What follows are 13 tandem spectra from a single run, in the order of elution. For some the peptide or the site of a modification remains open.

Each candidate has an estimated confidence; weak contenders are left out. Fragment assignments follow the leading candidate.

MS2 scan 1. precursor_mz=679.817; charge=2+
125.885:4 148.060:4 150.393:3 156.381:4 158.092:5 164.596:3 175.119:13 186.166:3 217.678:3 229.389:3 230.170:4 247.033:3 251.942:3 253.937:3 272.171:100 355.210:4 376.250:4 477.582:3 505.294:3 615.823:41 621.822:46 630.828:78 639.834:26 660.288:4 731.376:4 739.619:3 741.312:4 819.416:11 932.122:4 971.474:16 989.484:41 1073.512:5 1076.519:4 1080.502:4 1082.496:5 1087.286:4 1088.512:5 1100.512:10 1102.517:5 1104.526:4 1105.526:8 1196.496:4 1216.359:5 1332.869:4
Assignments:
y1 +R: 175.119
y2 +P: 272.171
b1 +[TMTpro]-A: 376.250
b2 +E: 505.294
b5 +EGQ: 819.416
y1-NH3: 158.092
y3-H3PO4: 355.210
b7-H3PO4: 989.484
precursor-H3PO4²⁺: 630.828
Proposed peptide: [TMTpro]-AEEGQST[Phospho]PR [strong, 95%]
Chemical formula: C46[13C]7H89N14[15N]2O23P

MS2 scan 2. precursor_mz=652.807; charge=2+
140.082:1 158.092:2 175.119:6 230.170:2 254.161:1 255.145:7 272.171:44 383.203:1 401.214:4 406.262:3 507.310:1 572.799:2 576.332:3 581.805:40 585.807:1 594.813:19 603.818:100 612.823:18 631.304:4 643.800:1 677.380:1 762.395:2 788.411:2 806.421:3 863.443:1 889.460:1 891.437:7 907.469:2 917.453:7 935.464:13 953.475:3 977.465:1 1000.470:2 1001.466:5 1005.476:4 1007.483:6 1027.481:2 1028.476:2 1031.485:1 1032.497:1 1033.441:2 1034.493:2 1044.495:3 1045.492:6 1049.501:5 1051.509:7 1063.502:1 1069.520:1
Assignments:
y1 +R: 175.119
y2 +P: 272.171
y3 +E: 401.214
y5 +TE: 631.304
b1 +[TMTpro]-T: 406.262
b2 +T: 507.310
b6: 1033.441
y1-NH3: 158.092
y2-H2O: 254.161
y2-NH3: 255.145
y3-H2O: 383.203
b3-H3PO4: 576.332
b4-H3PO4: 677.380
b5-H3PO4: 806.421
b6-H3PO4: 935.464
precursor-H3PO4²⁺: 603.818
precursor-H2O²⁺: 643.800
Proposed peptide: [TMTpro]-TTS[Phospho]TEEPR [strong, 90%]; [TMTpro]-TT[Phospho]STEEPR [very weak, 5%]
These differ only in where the modification sits.
Chemical formula: C44[13C]7H87N12[15N]2O23P

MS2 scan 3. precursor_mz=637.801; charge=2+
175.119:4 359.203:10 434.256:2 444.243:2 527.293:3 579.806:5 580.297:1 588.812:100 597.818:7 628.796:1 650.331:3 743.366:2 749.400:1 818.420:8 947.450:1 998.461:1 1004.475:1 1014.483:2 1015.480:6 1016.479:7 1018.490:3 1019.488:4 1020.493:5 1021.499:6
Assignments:
y1 +R: 175.119
y3 +PS: 359.203
b1 +[TMTpro]-E: 434.256
b3 +SE: 650.331
b4 +V: 749.400
y5-H3PO4: 527.293
y7-H3PO4: 743.366
b5-H3PO4: 818.420
precursor-H3PO4²⁺: 588.812
precursor-H2O²⁺: 628.796
Proposed peptide: [TMTpro]-ESEVS[Phospho]PSR [very strong, 99%]
Chemical formula: C43[13C]7H85N12[15N]2O22P

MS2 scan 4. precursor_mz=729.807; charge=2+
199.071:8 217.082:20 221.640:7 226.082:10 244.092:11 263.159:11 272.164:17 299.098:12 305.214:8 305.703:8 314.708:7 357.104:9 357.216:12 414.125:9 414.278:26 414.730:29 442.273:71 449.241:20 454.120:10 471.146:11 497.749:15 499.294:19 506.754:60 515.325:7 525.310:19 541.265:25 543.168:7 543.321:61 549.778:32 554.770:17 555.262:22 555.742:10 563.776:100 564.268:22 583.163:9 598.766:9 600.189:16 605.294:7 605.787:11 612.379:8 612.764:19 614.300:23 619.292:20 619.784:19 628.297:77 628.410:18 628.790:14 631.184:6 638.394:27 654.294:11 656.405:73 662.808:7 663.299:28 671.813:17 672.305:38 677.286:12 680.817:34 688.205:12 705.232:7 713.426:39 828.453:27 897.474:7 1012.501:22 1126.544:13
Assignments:
b1 +[TMTpro]-H: 442.273
b2 +T: 543.321
b3 +L: 656.405
b4 +G: 713.426
b5 +D: 828.453
b5²⁺: 414.730
b7²⁺ +S[Phospho]D: 555.742
b8²⁺ +N: 612.764
b9²⁺ +E: 677.286
y2-H2O: 217.082
y7-H3PO4: 705.232
b2-H2O: 525.310
b3-H2O: 638.394
b6-H3PO4: 897.474
b6-H3PO4²⁺: 449.241
b7-H3PO4: 1012.501
b7-H3PO4²⁺: 506.754
b8-H3PO4: 1126.544
b8-H3PO4²⁺: 563.776
b9-H3PO4²⁺: 628.297
a1: 414.278
a2: 515.325
a3: 628.410
precursor-H3PO4²⁺: 680.817
internal NE-H2O: 226.082
internal NE: 244.092
cleaved tag: 305.214
Proposed peptide: [TMTpro]-HTLGDS[Phospho]DNES [very strong, 99%]
Chemical formula: C49[13C]7H89N14[15N]2O27P

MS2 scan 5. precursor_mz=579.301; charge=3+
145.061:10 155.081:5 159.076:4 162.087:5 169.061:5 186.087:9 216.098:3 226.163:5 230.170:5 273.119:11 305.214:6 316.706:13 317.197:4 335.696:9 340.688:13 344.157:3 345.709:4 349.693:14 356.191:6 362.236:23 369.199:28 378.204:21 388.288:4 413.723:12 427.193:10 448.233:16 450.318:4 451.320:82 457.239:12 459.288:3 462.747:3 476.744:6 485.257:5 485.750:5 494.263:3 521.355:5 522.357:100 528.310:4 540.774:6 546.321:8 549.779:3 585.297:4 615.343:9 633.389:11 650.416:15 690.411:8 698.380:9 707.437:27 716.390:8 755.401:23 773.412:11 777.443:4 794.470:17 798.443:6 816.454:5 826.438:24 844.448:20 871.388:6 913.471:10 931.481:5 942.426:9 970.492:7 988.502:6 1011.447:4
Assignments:
y1 +K[TMTpro]: 451.320
y1²⁺: 226.163
y2 +A: 522.357
y3 +Q: 650.416
y4 +G: 707.437
y5 +S: 794.470
b1 +[TMTpro]-G: 362.236
b2 +P: 459.288
b3 +S: 546.321
b6 +S[Phospho]TG: 871.388
b7 +A: 942.426
y3-NH3: 633.389
y3-NH3²⁺: 317.197
y4-NH3: 690.411
y4-NH3²⁺: 345.709
y5-NH3: 777.443
b3-H2O: 528.310
b4-H3PO4: 615.343
b5-H3PO4: 716.390
b6-H3PO4: 773.412
b7-H3PO4: 844.448
b8-H3PO4: 931.481
b8-H2O: 1011.447
b9-H3PO4: 988.502
internal SG: 145.061
internal TG: 159.076
internal GQ: 186.087
internal GAS: 216.098
internal SGQ: 273.119
internal ASGQ: 344.157
cleaved tag: 305.214
Proposed peptide: [TMTpro]-GPSS[Phospho]TGASGQAK[TMTpro] [moderate, 80%]; [TMTpro]-GPSST[Phospho]GASGQAK[TMTpro] [very weak, 15%]
These differ only in where the modification sits.

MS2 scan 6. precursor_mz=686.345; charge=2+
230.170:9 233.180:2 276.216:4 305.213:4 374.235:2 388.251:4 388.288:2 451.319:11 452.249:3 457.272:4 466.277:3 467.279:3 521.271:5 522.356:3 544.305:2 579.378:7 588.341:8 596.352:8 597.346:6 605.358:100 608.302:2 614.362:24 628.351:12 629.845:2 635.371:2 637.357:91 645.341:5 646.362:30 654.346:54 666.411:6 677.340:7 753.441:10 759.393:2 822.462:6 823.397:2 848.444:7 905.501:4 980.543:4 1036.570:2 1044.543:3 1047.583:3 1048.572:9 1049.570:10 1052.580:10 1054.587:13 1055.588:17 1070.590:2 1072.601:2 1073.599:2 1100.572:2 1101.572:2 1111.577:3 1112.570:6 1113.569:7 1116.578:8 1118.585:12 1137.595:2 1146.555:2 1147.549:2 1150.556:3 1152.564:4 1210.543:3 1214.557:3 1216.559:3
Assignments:
y1 +K[TMTpro]: 451.319
y2 +A: 522.356
y3 +G: 579.378
y4 +S: 666.411
y5 +S: 753.441
b1 +[TMTpro]-M[Oxidation]: 452.249
y6-H3PO4: 822.462
b2-H3PO4: 521.271
b3-H3PO4: 608.302
b6-H3PO4: 823.397
precursor-H3PO4²⁺: 637.357
precursor-CH4SO²⁺: 654.346
precursor-H2O²⁺: 677.340
cleaved tag: 305.213
Proposed peptide: [TMTpro]-M[Oxidation]S[Phospho]SSGAK[TMTpro] [very strong, 98%]
Chemical formula: C41[13C]14H97N10[15N]4O21PS

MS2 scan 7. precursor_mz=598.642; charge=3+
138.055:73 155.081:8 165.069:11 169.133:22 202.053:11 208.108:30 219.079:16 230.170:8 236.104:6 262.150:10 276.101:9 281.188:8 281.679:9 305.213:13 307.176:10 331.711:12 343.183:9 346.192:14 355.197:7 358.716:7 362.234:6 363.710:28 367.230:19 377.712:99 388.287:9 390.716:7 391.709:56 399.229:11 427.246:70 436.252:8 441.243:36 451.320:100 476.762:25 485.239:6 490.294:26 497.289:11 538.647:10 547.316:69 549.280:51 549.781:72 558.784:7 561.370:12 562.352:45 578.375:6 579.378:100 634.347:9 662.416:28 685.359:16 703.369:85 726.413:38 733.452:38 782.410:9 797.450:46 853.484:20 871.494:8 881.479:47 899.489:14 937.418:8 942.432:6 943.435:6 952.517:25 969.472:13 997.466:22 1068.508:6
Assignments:
y1 +K[TMTpro]: 451.320
y2 +Q: 579.378
y3 +M[Oxidation]: 726.413
y3²⁺: 363.710
y4 +A: 797.450
y4²⁺: 399.229
y6²⁺ +PV: 497.289
b1 +[TMTpro]-G: 362.234
b2 +Q: 490.294
b3 +G: 547.316
b4 +S: 634.347
b7 +S[Phospho]PV: 997.466
b8 +A: 1068.508
y2-H2O: 561.370
y2-NH3: 562.352
y2-NH3²⁺: 281.679
y3-CH4SO: 662.416
y3-CH4SO²⁺: 331.711
y3-NH3²⁺: 355.197
y4-CH4SO: 733.452
y4-CH4SO²⁺: 367.230
y4-NH3²⁺: 390.716
b5-H3PO4: 703.369
b7-H3PO4: 899.489
a7: 969.472
cleaved tag: 305.213
Proposed peptide: [TMTpro]-GQGSS[Phospho]PVAM[Oxidation]QK[TMTpro] [very strong, 98%]
Chemical formula: C60[13C]14H127N16[15N]4O26PS

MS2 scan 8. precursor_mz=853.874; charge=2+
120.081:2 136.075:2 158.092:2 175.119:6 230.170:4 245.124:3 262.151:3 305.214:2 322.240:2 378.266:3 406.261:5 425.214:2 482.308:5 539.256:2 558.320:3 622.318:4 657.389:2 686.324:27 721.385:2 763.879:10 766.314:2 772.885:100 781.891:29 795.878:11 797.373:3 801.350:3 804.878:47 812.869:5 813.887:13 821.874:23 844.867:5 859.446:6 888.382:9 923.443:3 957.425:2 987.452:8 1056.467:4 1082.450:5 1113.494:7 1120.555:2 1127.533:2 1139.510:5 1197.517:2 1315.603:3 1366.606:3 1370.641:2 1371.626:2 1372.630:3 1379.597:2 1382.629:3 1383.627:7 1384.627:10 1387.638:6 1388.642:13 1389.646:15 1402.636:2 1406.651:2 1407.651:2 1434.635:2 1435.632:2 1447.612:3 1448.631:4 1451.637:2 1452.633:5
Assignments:
y1 +R: 175.119
y2 +S: 262.151
y3 +Y: 425.214
y4 +N: 539.256
y5 +F: 686.324
y6 +D: 801.350
y7 +S: 888.382
y8 +V: 987.452
b1 +[TMTpro]-T: 406.261
y1-NH3: 158.092
y2-NH3: 245.124
y9-H3PO4: 1056.467
b3-H3PO4: 622.318
b4-H3PO4: 721.385
b6-H3PO4: 923.443
b6-CH4SO: 957.425
a1: 378.266
precursor-H3PO4²⁺: 804.878
precursor-CH4SO²⁺: 821.874
precursor-H2O²⁺: 844.867
imm F: 120.081
imm Y: 136.075
cleaved tag: 305.214
Proposed peptide: [TMTpro]-TM[Oxidation]S[Phospho]VSDFNYSR [very strong, 99%]
Chemical formula: C63[13C]7H109N16[15N]2O27PS

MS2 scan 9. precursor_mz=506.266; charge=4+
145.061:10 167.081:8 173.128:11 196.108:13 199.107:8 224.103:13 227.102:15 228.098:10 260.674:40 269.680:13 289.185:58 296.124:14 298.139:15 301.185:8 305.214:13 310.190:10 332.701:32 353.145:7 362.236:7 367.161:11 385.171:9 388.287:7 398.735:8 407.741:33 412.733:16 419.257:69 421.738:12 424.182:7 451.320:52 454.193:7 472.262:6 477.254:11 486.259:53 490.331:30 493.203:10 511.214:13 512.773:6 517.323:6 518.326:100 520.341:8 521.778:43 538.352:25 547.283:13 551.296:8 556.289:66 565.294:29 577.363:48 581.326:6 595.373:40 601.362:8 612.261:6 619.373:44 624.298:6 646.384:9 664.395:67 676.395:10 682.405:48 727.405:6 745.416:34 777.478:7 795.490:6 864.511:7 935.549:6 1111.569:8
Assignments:
y1 +K[TMTpro]: 451.320
y2 +S: 538.352
y2²⁺: 269.680
y3 +G: 595.373
y4 +S: 682.405
y5 +I: 795.490
b1 +[TMTpro]-G: 362.236
b2 +G: 419.257
b3 +V: 518.326
b4 +T: 619.373
b5 +G: 676.395
y2-H2O: 520.341
y2-H2O²⁺: 260.674
y3-H2O: 577.363
y3-H2O²⁺: 289.185
y4-H2O: 664.395
y4-H2O²⁺: 332.701
y5-H2O: 777.478
y6-H2O: 864.511
y7-H2O: 935.549
y9-H2O²⁺: 581.326
b4-H2O: 601.362
b6-H3PO4: 745.416
a3: 490.331
internal SG: 145.061
internal PE-CO: 199.107
internal PE: 227.102
internal PEA: 298.139
internal PEAS: 385.171
cleaved tag: 305.214
Proposed peptide: [TMTpro]-GGVTGS[Phospho]PEASISGSK[TMTpro] [very strong, 99%]
Chemical formula: C70[13C]14H143N18[15N]4O32P

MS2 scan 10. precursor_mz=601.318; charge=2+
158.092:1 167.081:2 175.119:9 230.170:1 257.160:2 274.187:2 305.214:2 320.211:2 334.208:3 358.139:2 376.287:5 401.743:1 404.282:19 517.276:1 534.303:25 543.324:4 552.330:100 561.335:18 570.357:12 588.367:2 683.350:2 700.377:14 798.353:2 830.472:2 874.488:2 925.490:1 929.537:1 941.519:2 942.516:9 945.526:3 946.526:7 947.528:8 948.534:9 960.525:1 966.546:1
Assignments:
y1 +R: 175.119
y2 +V: 274.187
y4 +PY: 534.303
y6 +PS[Phospho]: 798.353
b1 +[TMTpro]-V: 404.282
y1-NH3: 158.092
y2-NH3: 257.160
y4-NH3: 517.276
y6-H3PO4: 700.377
b3-H3PO4: 570.357
b5-H3PO4: 830.472
b6-H3PO4: 929.537
a1: 376.287
precursor-H3PO4²⁺: 552.330
cleaved tag: 305.214
Proposed peptide: [TMTpro]-VPS[Phospho]PYVR [very strong, 99%]
Chemical formula: C46[13C]7H86N11[15N]2O16P

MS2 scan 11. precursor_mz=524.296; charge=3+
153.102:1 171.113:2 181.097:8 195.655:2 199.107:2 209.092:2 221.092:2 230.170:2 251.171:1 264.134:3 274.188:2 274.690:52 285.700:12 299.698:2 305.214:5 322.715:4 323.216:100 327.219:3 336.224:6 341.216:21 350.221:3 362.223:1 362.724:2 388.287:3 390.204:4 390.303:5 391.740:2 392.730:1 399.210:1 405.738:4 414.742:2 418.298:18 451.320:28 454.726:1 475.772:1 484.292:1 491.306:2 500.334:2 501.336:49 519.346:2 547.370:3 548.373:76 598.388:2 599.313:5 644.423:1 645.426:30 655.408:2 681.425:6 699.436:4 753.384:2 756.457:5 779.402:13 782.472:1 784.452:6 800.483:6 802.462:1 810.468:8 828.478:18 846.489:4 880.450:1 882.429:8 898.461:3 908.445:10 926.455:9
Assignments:
y1 +K[TMTpro]: 451.320
y2 +P: 548.373
y2²⁺: 274.690
y3 +P: 645.426
y3²⁺: 323.216
b1 +[TMTpro]-I: 418.298
b2 +T[Phospho]: 599.313
b5 +PTE: 926.455
y4-H2O: 756.457
b2-H3PO4: 501.336
b3-H3PO4: 598.388
b4-H3PO4: 699.436
b4-H2O: 779.402
b5-H3PO4: 828.478
b5-H2O: 908.445
a1: 390.303
a5: 898.461
internal PT-CO: 171.113
internal PT-H2O: 181.097
internal PT: 199.107
cleaved tag: 305.214
Proposed peptide: [TMTpro]-IT[Phospho]PTEPPK[TMTpro] [very strong, 99%]
Chemical formula: C56[13C]14H118N11[15N]4O22P

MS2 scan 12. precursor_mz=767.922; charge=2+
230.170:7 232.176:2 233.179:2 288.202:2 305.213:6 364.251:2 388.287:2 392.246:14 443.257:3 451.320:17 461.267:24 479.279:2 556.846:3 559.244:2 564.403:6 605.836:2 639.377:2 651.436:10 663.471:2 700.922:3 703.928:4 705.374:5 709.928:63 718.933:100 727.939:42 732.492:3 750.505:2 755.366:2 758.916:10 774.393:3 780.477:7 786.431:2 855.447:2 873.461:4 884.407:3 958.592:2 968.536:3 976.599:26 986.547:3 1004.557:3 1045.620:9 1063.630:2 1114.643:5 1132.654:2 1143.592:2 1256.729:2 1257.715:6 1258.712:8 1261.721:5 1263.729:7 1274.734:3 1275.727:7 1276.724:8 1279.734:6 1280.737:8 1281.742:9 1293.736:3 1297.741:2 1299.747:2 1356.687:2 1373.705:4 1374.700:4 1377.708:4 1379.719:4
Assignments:
y1 +K[TMTpro]: 451.320
y2 +L: 564.403
y3 +S: 651.436
y4 +E: 780.477
y6 +PV: 976.599
y7 +S[Phospho]: 1143.592
b1 +[TMTpro]-S: 392.246
b2 +S[Phospho]: 559.244
b4 +PV: 755.366
b5 +E: 884.407
y6-H2O: 958.592
y7-H3PO4: 1045.620
b2-H3PO4: 461.267
b5-H3PO4: 786.431
b6-H3PO4: 873.461
b7-H3PO4: 986.547
a1: 364.251
precursor-H3PO4²⁺: 718.933
precursor-H2O²⁺: 758.916
cleaved tag: 305.213
Proposed peptide: [TMTpro]-SS[Phospho]PVESLK[TMTpro] [very strong, 99%]
Chemical formula: C52[13C]14H114N11[15N]4O23P

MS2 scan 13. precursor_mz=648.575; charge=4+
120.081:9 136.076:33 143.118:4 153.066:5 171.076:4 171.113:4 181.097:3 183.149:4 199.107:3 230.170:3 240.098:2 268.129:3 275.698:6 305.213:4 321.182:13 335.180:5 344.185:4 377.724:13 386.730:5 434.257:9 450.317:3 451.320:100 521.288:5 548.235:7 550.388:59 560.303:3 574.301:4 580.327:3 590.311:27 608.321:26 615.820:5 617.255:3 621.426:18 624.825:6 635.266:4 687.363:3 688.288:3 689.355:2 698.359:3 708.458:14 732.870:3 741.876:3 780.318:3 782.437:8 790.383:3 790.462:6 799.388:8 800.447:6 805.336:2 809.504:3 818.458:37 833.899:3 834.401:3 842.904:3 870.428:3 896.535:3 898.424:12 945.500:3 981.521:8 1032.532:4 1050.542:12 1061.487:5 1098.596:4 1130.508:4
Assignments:
y1 +K[TMTpro]: 451.320
y2 +V: 550.388
y2²⁺: 275.698
y3 +A: 621.426
y4 +S: 708.458
y5 +T: 809.504
y6 +S: 896.535
y8 +SD: 1098.596
b1 +[TMTpro]-E: 434.257
b2 +S: 521.288
b3 +S[Phospho]: 688.288
b5 +PL: 898.424
b6 +Y: 1061.487
b3-H3PO4: 590.311
b4-H3PO4: 687.363
b5-H3PO4: 800.447
b7-H3PO4: 1050.542
b7-H2O: 1130.508
a5: 870.428
internal AV-CO: 143.118
internal AV: 171.113
internal PT-H2O: 181.097
internal PT: 199.107
internal PTFSD: 548.235
internal PTFSDS: 635.266
imm F: 120.081
imm Y: 136.076
cleaved tag: 305.213
Proposed peptide: [TMTpro]-ESS[Phospho]PLYSPTFSDSTSAVK[TMTpro] [weak, 50%]; [TMTpro]-ESSPLYS[Phospho]PTFSDSTSAVK[TMTpro] [weak, 45%]
These differ only in where the modification sits.

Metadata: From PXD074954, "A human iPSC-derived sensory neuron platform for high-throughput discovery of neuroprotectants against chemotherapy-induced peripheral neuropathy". The analysed material came from Homo sapiens. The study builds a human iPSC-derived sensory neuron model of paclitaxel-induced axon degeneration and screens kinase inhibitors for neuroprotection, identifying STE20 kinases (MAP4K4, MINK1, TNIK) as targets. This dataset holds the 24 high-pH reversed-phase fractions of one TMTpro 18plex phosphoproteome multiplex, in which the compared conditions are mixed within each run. Recorded for this sample: run type: fraction series; extract: Fe-NTA phosphopeptide enrichment; fraction: 18. The proteins had been digested by trypsin. Setup: Orbitrap Ascend, HCD.